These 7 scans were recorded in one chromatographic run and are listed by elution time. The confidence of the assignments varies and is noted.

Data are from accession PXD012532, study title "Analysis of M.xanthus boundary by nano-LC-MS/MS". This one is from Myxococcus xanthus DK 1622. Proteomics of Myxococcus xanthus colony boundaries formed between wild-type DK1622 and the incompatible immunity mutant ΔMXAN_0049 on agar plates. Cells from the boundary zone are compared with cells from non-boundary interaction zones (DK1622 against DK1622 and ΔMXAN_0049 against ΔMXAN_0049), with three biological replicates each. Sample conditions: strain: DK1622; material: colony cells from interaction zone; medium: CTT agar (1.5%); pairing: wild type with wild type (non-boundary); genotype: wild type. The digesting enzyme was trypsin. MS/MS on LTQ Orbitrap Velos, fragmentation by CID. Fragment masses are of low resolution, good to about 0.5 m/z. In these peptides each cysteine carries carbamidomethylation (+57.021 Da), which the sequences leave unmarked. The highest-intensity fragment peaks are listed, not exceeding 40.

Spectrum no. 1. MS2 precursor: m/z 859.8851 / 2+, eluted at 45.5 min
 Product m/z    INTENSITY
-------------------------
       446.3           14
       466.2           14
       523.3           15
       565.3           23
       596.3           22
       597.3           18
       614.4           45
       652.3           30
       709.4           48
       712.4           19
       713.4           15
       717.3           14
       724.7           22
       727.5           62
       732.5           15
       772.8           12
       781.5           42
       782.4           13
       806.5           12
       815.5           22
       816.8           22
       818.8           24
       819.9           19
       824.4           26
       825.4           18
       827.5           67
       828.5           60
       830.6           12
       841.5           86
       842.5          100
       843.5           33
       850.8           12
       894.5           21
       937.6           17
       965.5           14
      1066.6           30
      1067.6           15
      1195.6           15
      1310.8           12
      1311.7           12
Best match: VGNHDETAIEMM[Oxidation]QAR picked at isotope +1 (confidence 60%); alternatively VGNHDETAIEM[Oxidation]MQAR picked at isotope +1 (confidence 40%)
Marked peaks, taking the likeliest candidate:
  781.5 y6
  894.5 y7
  965.5 y8
  1195.6 y10
  1310.8 y11
  523.3 b5
  824.4 b8
  937.6 b9
  652.3 y5 or b6
  1066.6 y9 or b10
  782.4 y6 iso1
  1311.7 y11 iso1

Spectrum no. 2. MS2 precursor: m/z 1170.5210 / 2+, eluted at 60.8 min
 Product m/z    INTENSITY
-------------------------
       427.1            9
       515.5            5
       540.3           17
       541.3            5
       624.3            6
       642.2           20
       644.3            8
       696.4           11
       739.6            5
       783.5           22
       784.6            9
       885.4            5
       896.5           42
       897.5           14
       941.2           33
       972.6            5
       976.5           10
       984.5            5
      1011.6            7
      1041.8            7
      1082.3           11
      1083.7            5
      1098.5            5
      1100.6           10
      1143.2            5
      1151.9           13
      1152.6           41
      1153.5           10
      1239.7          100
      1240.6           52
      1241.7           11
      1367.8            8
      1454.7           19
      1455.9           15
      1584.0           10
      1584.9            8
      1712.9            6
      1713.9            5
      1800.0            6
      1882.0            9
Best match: EEEAPAEESQPMDLSGVHVER picked at isotope +1 (confidence 99%)
Explained intensity: 71% | Stretches of unproven order: P5-A6, P11-M12, G16-V17, H18-R21
Marked peaks:
  540.3 y4
  696.4 y6
  783.5 y7
  896.5 y8
  1011.6 y9
  1239.7 y11
  1367.8 y12
  1454.7 y13
  1584.0 y14
  1712.9 y15
  941.2 y17++
  976.5 y18++
  885.4 b8
  972.6 b9
  1100.6 b10
  1800.0 b17
  541.3 y4 iso1
  784.6 y7 iso1
  897.5 y8 iso1
  1240.6 y11 iso1
  1455.9 y13 iso1
  1584.9 y14 iso1
  1713.9 y15 iso1

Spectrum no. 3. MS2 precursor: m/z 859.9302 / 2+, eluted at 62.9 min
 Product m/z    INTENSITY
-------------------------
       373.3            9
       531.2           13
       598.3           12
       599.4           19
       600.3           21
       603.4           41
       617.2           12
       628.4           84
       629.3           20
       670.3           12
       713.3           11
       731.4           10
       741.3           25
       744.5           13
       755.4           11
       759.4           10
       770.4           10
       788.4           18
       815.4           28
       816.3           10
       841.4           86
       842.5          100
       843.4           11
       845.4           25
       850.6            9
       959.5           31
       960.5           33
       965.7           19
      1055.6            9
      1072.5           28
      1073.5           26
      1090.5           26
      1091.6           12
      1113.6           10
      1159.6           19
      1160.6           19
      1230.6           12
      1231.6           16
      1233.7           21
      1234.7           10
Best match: SDTLAASLNGCPGTVVR picked at isotope +1 (confidence 95%)
Explained intensity: 41% | Stretches of unproven order: S1-A5, S7-L8, P12-T14, V15-R17
Marked peaks:
  373.3 y3
  628.4 y6
  788.4 y7
  845.4 y8
  959.5 y9
  1159.6 y11
  1230.6 y12
  759.4 b8
  1090.5 b11
  770.4 y7-H2O
  1055.6 y10-NH3
  741.3 b8-H2O
  731.4 a8
  531.2 y5 or a6
  1072.5 y10 or b11-H2O
  850.6 prec-H2O++
  629.3 y6 iso1
  1091.6 b11 iso1

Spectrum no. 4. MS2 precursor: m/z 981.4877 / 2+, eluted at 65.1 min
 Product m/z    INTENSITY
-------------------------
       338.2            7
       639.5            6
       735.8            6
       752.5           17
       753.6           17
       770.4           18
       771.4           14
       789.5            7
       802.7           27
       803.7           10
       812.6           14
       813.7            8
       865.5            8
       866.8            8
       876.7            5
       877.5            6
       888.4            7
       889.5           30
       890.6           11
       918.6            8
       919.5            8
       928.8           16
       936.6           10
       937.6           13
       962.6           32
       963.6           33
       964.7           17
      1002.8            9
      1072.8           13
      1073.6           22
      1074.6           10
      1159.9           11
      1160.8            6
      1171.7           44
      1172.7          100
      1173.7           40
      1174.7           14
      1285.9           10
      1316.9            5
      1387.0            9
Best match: GPPTADSYVALSPGTSVEGR picked at isotope +1 (confidence 90%)
Explained intensity: 49% | Stretches of unproven order: G1-Y8, P13-R20
Marked peaks:
  802.7 y8
  889.5 y9
  1002.8 y10
  1073.6 y11
  1172.7 y12
  789.5 b8
  888.4 b9
  1072.8 b11
  1159.9 b12
  1285.9 a14
  1387.0 a15
  803.7 y8 iso1
  890.6 y9 iso1
  1074.6 y11 iso1
  1160.8 b12 iso1
  1173.7 y12 iso1

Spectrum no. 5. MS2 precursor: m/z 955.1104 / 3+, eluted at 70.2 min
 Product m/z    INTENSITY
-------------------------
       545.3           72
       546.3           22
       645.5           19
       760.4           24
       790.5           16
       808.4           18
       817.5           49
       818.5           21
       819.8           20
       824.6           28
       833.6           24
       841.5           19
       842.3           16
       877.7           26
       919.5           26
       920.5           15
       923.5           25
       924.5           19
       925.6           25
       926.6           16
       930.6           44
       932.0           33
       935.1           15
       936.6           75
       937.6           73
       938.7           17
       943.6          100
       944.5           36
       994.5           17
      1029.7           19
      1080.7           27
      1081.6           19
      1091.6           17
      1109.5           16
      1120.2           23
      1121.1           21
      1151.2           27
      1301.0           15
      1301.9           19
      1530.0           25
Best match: AYMEGAHYAN[Deamidated]GEFIQVHPTSIPGEDK picked at isotope +1 (confidence 85%)
Explained intensity: 42% | Stretches of unproven order: A1-E4, G5-H7, G11-Q15, P18-I21, P22-K26
Marked peaks:
  545.3 y5
  943.6 y9
  1080.7 y10
  877.7 y16++
  935.1 y17++
  790.5 y22+++
  760.4 b7
  923.5 b8
  994.5 b9
  1109.5 b10
  842.3 b15++
  925.6 y9-H2O
  833.6 b15-H2O++ or y23+++
  546.3 y5 iso1
  944.5 y9 iso1
  1081.6 y10 iso1

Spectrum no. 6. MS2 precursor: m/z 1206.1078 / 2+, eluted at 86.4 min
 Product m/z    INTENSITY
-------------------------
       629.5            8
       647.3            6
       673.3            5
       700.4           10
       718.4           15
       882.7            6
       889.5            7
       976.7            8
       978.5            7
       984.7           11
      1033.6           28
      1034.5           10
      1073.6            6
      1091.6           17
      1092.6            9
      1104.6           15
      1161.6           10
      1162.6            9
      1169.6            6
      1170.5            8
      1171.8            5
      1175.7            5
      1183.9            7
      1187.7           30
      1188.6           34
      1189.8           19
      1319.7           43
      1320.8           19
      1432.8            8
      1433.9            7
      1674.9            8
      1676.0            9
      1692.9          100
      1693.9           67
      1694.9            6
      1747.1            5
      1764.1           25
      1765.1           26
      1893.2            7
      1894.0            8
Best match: SLVAFEAPYINTAGSQEDLTVGK picked at isotope +1 (confidence 75%); alternatively SLVAFEAPYIN[Deamidated]TAGSQEDLTVGK (confidence 15%)
Marked peaks, taking the likeliest candidate:
  889.5 y8
  976.7 y9
  1033.6 y10
  1104.6 y11
  1319.7 y13
  1432.8 y14
  1692.9 y16
  1764.1 y17
  882.7 y17++
  647.3 b6
  718.4 b7
  978.5 b9
  1091.6 b10
  1674.9 y16-H2O
  629.5 b6-H2O
  700.4 b7-H2O
  1073.6 b10-H2O
  1187.7 b11-H2O or y12-H2O
  1188.6 b11-NH3 or y12-NH3
  1034.5 y10 iso1
  1092.6 b10 iso1
  1320.8 y13 iso1
  1433.9 y14 iso1
  1693.9 y16 iso1
  1765.1 y17 iso1

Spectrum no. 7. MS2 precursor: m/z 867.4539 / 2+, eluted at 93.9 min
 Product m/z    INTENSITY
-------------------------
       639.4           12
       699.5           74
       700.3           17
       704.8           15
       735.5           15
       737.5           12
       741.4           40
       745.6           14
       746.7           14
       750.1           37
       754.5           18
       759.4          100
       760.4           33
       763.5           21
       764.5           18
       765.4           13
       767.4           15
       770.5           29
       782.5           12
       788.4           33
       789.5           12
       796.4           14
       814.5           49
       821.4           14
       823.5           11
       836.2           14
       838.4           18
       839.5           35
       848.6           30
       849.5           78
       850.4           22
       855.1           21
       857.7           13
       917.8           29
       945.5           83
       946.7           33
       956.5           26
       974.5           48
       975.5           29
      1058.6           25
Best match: AYTPELLWPALTDSR picked at isotope +1 (confidence 85%)
Explained intensity: 49% | Stretches of unproven order: A1-Y2, P4-L6, P9-R15
Marked peaks:
  759.4 y7
  945.5 y8
  1058.6 y9
  699.5 y12++
  750.1 y13++
  788.4 b7
  974.5 b8
  770.5 b7-H2O
  956.5 b8-H2O
  760.4 y7 iso1
  789.5 b7 iso1
  946.7 y8 iso1
  975.5 b8 iso1